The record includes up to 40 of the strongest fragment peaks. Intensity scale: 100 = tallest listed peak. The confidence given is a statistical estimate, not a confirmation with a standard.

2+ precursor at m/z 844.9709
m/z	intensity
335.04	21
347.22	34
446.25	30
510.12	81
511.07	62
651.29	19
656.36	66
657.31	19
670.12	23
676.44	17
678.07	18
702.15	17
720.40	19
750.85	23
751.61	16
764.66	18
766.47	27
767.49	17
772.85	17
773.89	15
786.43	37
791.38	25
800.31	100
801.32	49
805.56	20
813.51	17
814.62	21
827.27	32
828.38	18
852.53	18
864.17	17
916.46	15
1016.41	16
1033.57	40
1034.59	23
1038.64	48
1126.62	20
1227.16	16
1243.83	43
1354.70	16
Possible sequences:
1) AQFVPLPVSVSVEFAV, good, 85%
Calculated monoisotopic mass: 1687.9185 Da; Mass error: +5.2 ppm; Backbone bonds with an ion: 5 of 15; Taxon: Bos taurus; Observed mass: 1687.927 Da; Cleavage: one end was not made by the enzyme
Ions assigned:
651.29  y6
1033.57  y10
1243.83  y12
347.22  b3
446.25  b4
656.36  b6
852.53  b8
1038.64  b10
657.31  b6 isotope
1034.59  y10 isotope

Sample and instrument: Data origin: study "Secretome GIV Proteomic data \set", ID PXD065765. In terms of species, the sample is from Grouper iridovirus. Sample details: strain: grouper kidney (GK) cell line; material: culture supernatant (secretome); treatment: Grouper iridovirus infection; dose: MOI 0.1; time: 24 hours post infection; extract: 0.1 µm filtered, 3 kDa concentrated supernatant proteins. The protease used was trypsin. Spectra were acquired by CID fragmentation; the instrument was LTQ Orbitrap Velos. Low-resolution MS/MS; allow 0.5 m/z on fragment masses.